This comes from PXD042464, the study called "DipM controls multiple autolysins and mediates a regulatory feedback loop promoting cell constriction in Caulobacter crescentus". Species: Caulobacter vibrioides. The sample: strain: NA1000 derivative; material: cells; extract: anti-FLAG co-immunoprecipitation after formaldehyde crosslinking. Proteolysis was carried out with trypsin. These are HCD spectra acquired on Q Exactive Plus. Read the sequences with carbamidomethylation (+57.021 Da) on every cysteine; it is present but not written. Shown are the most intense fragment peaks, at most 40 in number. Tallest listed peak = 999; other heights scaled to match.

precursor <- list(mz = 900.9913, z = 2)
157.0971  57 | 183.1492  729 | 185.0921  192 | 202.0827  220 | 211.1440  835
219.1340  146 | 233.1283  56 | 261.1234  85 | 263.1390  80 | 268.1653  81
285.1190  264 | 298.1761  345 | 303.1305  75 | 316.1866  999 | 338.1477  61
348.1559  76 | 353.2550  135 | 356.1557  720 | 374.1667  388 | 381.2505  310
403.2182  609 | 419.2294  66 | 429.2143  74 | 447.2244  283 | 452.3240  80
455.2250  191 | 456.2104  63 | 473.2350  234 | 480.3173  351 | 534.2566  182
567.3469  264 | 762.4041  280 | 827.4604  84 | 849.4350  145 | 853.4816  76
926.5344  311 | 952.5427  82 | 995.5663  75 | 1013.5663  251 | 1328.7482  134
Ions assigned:
mz,ion
219.13,y(2) +LS
316.19,y(3) +P
403.22,y(4) +S
762.40,y(7) +PYV
849.44,y(8) +S
1328.75,y(13)
202.08,b(2) +NS
303.13,b(3) +T
374.17,b(4) +A
473.24,b(5) +V
853.48,b(9)
952.54,b(10) +V
298.18,y(3)-H2O
285.12,b(3)-H2O
356.16,b(4)-H2O
455.23,b(5)-H2O
456.21,b(5)-NH3
157.10,int SP-CO
183.15,int PL-CO
185.09,int SP
211.14,int PL
233.13,int PY-CO
261.12,int PY
263.14,int YV
268.17,int AVP
348.16,int SPY
381.25,int AVPL
447.22,int VSPY
480.32,int PLGLV
567.35,int PLGLVS
Ranked matches:
#1 NSTAVPLGLVSPYVSPLS (99%)
Modifications: none
Calculated monoisotopic mass: 1799.9669 Da
Explained intensity: 86%
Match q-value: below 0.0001
Source protein: Lrp-family transcriptional regulator (CCNA_03281, A0A0H3CCW8)
Taxon: Caulobacter vibrioides
Order not fixed by the main ion series: N1-S2, P6-L9, P12-V14, L17-S18